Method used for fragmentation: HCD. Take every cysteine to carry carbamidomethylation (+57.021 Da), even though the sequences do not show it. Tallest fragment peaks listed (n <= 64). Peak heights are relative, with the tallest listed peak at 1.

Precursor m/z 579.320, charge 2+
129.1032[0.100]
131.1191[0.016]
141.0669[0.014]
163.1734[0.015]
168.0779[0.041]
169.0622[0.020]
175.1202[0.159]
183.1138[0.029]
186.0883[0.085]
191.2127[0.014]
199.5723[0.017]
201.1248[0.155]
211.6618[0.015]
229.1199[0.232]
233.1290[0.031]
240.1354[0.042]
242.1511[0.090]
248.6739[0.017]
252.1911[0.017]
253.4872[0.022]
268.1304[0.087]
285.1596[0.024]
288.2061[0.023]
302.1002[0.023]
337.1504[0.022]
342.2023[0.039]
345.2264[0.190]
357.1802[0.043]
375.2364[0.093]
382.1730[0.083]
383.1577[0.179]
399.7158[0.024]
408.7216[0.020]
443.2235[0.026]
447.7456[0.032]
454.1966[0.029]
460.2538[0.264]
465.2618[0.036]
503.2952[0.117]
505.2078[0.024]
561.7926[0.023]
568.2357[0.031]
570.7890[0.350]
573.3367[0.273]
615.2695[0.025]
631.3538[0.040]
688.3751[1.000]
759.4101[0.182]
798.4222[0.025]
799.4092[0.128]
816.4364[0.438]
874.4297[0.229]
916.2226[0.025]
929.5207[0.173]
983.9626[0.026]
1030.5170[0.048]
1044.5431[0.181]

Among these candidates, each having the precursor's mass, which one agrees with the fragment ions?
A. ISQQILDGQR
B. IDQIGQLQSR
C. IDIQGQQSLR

The answer is C. The number of matched b and y ions is 4 for A, 9 for B and 13 for C.

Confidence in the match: confident
Assigned peaks:
175.1202,y(1) +R
288.2061,y(2) +L
375.2364,y(3) +S
503.2952,y(4) +Q
631.3538,y(5) +Q
688.3751,y(6) +G
816.4364,y(7) +Q
408.7216,y(7)++
929.5207,y(8) +I
465.2618,y(8)++
1044.5431,y(9) +D
229.1199,b(2) +ID
342.2023,b(3) +I
798.4222,y(7)-H2O
799.4092,y(7)-NH3
399.7158,y(7)-H2O++
201.1248,a(2)
186.0883,QG internal
242.1511,IQ internal
357.1802,DIQ internal